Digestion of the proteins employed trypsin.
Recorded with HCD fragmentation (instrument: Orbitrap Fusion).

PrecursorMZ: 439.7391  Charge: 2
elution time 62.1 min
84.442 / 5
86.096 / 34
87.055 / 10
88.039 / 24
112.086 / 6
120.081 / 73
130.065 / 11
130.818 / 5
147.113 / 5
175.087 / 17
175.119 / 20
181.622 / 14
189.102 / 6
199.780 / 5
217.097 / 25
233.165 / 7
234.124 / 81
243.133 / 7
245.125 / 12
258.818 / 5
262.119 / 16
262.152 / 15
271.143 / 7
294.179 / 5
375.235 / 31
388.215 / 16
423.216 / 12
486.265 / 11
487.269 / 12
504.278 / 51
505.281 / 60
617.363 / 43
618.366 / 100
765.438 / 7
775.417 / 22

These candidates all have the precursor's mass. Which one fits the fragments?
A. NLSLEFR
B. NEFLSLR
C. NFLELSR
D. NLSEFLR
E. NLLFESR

NFLELSR, labeled C.

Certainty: very high
Peak assignments: [(175.119, "y1"), (262.152, "y2"), (375.235, "y3"), (504.278, "y4"), (617.363, "y5"), (262.119, "b2"), (245.125, "y2-NH3"), (486.265, "y4-H2O"), (87.055, "a1"), (234.124, "a2"), (243.133, "internal-LE"), (86.096, "imm(L/I)"), (112.086, "imm(R-NH3)"), (120.081, "imm(F)")]